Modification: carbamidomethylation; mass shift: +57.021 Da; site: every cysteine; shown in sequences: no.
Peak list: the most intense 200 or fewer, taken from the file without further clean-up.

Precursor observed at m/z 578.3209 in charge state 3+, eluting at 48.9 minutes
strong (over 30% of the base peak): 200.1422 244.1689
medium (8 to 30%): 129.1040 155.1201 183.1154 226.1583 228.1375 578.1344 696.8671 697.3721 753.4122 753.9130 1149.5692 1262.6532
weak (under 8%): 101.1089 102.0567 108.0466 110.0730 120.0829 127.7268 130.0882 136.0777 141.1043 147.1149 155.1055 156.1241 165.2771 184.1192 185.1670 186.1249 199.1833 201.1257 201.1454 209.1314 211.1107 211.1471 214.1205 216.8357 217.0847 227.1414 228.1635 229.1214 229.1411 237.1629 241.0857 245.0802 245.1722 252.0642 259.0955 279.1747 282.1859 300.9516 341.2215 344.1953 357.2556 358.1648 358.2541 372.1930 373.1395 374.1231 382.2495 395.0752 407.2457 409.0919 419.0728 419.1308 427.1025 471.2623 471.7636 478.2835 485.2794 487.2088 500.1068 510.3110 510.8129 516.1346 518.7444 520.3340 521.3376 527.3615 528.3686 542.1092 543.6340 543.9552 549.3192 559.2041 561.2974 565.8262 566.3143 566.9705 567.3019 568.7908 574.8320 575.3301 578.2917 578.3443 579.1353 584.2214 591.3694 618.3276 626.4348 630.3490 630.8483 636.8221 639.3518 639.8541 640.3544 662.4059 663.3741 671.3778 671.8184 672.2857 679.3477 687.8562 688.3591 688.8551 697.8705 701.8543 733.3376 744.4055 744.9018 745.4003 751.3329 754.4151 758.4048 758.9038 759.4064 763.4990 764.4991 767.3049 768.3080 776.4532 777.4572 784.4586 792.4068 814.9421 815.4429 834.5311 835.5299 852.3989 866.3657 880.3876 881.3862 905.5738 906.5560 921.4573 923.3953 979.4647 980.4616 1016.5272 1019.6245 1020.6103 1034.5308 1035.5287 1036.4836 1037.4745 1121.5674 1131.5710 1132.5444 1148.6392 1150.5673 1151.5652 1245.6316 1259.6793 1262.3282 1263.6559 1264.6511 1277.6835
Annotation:
m/z 147.1149: y1
m/z 244.1689: y2
m/z 357.2556: y3
m/z 527.3615: y5
m/z 626.4348: y6
m/z 763.4990: y7
m/z 382.2495: y7^2
m/z 834.5311: y8
m/z 905.5738: y9
m/z 1019.6245: y10
m/z 510.3110: y10^2
m/z 574.8320: y11^2
m/z 639.3518: y12^2
m/z 696.8671: y13^2
m/z 753.4122: y14^2
m/z 228.1375: b2
m/z 341.2215: b3
m/z 129.1040: y1-H2O
m/z 130.0882: y1-NH3
m/z 226.1583: y2-H2O
m/z 227.1414: y2-NH3
m/z 565.8262: y11-H2O^2
m/z 566.3143: y11-NH3^2
m/z 1259.6793: y12-H2O
m/z 630.3490: y12-H2O^2
m/z 687.8562: y13-H2O^2
m/z 688.3591: y13-NH3^2
m/z 744.4055: y14-H2O^2
m/z 744.9018: y14-NH3^2
m/z 211.1107: b2-NH3
m/z 200.1422: a2
m/z 201.1257: int LD-CO
m/z 211.1471: int IP
m/z 217.0847: int DE-CO
m/z 229.1214: int LD
m/z 241.0857: int EE-H2O
m/z 245.0802: int DE
m/z 259.0955: int EE
m/z 358.1648: int LDE
m/z 373.1395: int EEN
m/z 374.1231: int DEE
m/z 407.2457: int HVGI
m/z 487.2088: int LDEE
m/z 101.1089: immonium K
m/z 102.0567: immonium E
m/z 110.0730: immonium H
m/z 201.1454: a2 iso1
m/z 229.1411: b2 iso1
m/z 245.1722: y2 iso1
m/z 510.8129: y10^2 iso1
m/z 528.3686: y5 iso1
m/z 575.3301: y11^2 iso1
m/z 630.8483: y12-H2O^2 iso1
m/z 639.8541: y12^2 iso1
m/z 640.3544: y12^2 iso2
m/z 688.8551: y13-NH3^2 iso1
m/z 697.3721: y13^2 iso1
m/z 697.8705: y13^2 iso2
m/z 745.4003: y14-NH3^2 iso1
m/z 753.9130: y14^2 iso1
m/z 754.4151: y14^2 iso2
m/z 764.4991: y7 iso1
m/z 835.5299: y8 iso1
ID: NILDEENAAHVGIIPK, 0.99
PTMs: none
Bond coverage: 13 of 15
Protein's organism: Brochothrix thermosphacta
Precursor neutral mass: 1731.941 Da

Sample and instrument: Conditions of this sample: material: bacterial cells; medium: meat simulation medium; time: exponential growth phase. The digesting enzyme was trypsin. Which instrument and fragmentation? Q Exactive HF-X and HCD.